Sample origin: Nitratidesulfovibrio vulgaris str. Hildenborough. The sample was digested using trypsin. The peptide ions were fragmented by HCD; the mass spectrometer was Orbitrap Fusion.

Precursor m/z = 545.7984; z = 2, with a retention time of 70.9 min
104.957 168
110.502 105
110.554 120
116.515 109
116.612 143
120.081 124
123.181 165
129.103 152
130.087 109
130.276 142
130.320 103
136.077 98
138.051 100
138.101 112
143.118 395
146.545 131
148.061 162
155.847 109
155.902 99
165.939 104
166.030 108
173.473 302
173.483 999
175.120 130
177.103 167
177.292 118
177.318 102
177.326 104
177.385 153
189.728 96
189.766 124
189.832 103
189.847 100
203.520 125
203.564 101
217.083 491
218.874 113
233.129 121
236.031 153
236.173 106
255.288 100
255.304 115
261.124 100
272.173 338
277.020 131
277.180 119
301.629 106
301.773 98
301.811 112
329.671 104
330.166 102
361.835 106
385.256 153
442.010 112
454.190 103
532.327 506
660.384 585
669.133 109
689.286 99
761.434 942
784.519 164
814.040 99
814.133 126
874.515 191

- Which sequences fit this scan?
  TDLTQFLPR (0.99)

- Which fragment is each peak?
  120.081 imm. F | 175.120 y1 | 217.083 b2 | 272.173 y2 | 330.166 b3 | 385.256 y3 | 532.327 y4 | 660.384 y5 | 761.434 y6 | 874.515 y7